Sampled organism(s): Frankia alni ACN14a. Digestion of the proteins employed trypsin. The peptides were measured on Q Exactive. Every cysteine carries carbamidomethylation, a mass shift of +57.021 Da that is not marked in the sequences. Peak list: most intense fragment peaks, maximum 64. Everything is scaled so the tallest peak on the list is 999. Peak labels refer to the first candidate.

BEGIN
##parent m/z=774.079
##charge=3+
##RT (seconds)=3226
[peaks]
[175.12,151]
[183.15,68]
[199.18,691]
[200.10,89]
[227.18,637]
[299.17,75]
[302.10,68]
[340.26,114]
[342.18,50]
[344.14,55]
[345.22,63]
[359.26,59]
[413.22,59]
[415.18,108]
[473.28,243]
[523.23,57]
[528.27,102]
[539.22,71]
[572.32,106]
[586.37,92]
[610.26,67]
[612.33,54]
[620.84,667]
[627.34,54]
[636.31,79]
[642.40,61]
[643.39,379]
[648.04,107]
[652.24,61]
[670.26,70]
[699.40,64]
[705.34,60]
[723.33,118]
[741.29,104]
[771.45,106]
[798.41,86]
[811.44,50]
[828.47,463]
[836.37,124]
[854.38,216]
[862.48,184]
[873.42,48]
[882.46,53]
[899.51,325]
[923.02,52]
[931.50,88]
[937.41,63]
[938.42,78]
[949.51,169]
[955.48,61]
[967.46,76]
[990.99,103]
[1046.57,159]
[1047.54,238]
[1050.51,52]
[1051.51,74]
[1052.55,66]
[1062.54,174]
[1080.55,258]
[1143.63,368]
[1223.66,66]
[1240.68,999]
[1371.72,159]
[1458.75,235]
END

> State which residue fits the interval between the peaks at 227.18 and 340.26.
It works out to 113.08, which fits leucine or isoleucine (L/I) (residue mass 113.08).

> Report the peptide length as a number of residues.
Length: 24 residues.

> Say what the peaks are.
175.12  y1
345.22  y3
473.28  y5
586.37  y6
643.39  y7
771.45  y8
828.47  y9
899.51  y10
1046.57  y11
1143.63  y12
572.32  y12^2+
1240.68  y13
620.84  y13^2+
1371.72  y14
1458.75  y15
798.41  y16^2+
955.48  y20^2+
990.99  y21^2+
227.18  b2
340.26  b3
862.48  b9
949.51  b10
1080.55  b11
811.44  y9-17
1223.66  y13-17
612.33  y13-17^2+
931.50  b10-18
1062.54  b11-18
199.18  a2
1052.55  a11
299.17  internal-QGL
342.18  internal-PPF

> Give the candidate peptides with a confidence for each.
{"ILLAGDAAHSMPPFAGQGLGAGLR": "99%"}

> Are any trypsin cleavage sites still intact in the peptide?
No site was missed.

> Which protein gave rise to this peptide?
3-(3-hydroxy-phenyl)propionate hydroxylase, FAD/NAD(P)-binding (FRAAL2325, Q0RNB5), residues 320 to 343.

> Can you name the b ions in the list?
b2, b3, b9, b10 and b11.